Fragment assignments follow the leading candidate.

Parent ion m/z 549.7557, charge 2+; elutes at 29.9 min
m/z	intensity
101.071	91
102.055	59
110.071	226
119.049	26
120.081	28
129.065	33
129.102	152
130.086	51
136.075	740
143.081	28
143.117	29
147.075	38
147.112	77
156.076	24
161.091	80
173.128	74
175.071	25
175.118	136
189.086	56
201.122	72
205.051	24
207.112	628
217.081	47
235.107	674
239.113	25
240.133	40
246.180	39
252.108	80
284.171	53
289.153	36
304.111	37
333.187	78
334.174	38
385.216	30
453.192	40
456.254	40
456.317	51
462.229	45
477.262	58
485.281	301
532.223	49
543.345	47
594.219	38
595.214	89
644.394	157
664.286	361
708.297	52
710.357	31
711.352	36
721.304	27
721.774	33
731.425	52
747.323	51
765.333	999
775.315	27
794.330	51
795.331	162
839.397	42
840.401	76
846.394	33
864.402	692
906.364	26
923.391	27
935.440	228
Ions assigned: 175.12 = y1 | 333.19 = y3 | 462.23 = y4 | 664.29 = y6 | 765.33 = y7 | 864.40 = y8 | 935.44 = y9 | 235.11 = b2 | 334.17 = b3 | 747.32 = y7-H2O | 846.39 = y8-H2O | 207.11 = a2 | 173.13 = internal VT-CO | 189.09 = internal TD-CO | 201.12 = internal VT | 217.08 = internal TD | 304.11 = internal TDS | 102.06 = imm E | 136.08 = imm Y
Proposed peptides:
1. YAVTDSESAR	0.99
Formula: C45H71N13O19; Theoretical neutral mass: 1097.4989 Da; Mass error: -1.9 ppm; Bond coverage: 7 of 9; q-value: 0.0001

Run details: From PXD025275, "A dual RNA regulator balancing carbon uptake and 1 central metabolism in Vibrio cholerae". The sample material stems from Vibrio cholerae O1 biovar El Tor str. N16961. Conditions of this sample: material: cell lysate immunoprecipitate; genotype: wild type with SPA-tagged vcdP over-expression plasmid; treatment: anti-FLAG pull-down; medium: LB; time: mid-log phase. Digestion protease: trypsin. Instrument used: Q Exactive Plus. Fragmentation used: HCD.